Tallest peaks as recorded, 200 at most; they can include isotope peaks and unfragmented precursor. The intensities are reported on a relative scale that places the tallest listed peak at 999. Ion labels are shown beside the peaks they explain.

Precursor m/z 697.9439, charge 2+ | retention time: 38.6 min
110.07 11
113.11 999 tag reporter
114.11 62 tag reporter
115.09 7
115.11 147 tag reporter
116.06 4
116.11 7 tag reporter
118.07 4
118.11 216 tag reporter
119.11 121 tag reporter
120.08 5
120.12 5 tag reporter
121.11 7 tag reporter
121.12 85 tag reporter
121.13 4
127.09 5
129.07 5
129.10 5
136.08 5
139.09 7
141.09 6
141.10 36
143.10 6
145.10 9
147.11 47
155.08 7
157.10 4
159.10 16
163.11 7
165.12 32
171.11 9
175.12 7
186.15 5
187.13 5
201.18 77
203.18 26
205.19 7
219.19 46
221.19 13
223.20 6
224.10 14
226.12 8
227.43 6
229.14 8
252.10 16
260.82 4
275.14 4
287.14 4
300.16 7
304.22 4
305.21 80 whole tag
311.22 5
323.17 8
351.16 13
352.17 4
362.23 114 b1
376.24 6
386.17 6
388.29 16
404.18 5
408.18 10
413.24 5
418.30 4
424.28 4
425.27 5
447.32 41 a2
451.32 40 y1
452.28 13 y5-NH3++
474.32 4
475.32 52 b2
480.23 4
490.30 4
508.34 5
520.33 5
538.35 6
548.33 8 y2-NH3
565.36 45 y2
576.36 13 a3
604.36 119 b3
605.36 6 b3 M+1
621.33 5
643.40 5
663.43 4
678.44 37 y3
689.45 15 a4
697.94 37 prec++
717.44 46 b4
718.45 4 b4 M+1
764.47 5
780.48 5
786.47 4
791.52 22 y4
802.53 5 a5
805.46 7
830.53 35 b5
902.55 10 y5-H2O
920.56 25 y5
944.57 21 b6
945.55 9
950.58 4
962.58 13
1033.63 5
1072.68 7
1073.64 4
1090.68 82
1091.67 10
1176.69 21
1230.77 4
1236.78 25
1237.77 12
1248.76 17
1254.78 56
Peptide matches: {"[iTRAQ8plex]-GIEILNK[iTRAQ8plex]": "98%"}
Modified residues: an iTRAQ 8-plex tag on the N-terminus and an iTRAQ 8-plex tag on K7
Molecular formula: C49[13C]14H111N15[15N]2O17
Error: -1.6 ppm
Explained intensity: 72%
Order not fixed by the main ion series: none

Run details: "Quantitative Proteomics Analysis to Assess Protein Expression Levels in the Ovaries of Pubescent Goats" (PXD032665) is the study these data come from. Sample organism: Capra hircus. The sample: strain: Anhui white goat; material: ovary; itraq mix: prepubertal and pubertal ovaries. The proteins had been digested by trypsin. For these measurements the instrument was Q Exactive HF.